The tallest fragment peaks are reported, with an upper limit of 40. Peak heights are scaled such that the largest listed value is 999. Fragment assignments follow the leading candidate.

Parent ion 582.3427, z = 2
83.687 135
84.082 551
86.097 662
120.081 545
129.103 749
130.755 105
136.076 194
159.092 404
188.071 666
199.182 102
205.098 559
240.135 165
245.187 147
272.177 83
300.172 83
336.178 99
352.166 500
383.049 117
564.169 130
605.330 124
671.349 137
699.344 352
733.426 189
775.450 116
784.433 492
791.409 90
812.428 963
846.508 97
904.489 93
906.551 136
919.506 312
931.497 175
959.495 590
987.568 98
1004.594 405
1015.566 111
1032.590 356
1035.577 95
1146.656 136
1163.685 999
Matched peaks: 245.187 (y2), 906.551 (y7), 605.330 (b5), 733.426 (b6), 919.506 (b7), 1032.590 (b8), 240.135 (b2-H2O), 1015.566 (b8-NH3), 1004.594 (a8), 1163.685 (precursor), 84.082 (imm. K-NH3), 86.097 (imm. L/I), 136.076 (imm. Y), 159.092 (imm. W)
Interpretation: KEALYKWLL
Est. probability: 99%
Precursor error: -3.6 ppm; Cleavages seen: 5 of 8; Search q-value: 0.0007; Source protein: Nuclear receptor coactivator 4 (NCOA4, Q13772); Protein positions: 424-432; Measured neutral mass: 1162.671 Da; Order not fixed by the main ion series: K1-E2, A3-Y5

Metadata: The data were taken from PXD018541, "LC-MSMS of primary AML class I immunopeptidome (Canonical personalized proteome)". The specimen is from Homo sapiens. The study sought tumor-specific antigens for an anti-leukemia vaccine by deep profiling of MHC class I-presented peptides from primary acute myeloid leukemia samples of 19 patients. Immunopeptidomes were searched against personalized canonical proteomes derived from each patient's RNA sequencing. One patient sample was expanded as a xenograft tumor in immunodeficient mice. Recorded for this sample: material: xenograft tumor from NSG mouse; clinical group: acute myeloid leukemia; extract: MHC class I peptides. Undigested sample; no protease applied. Run on Q Exactive HF.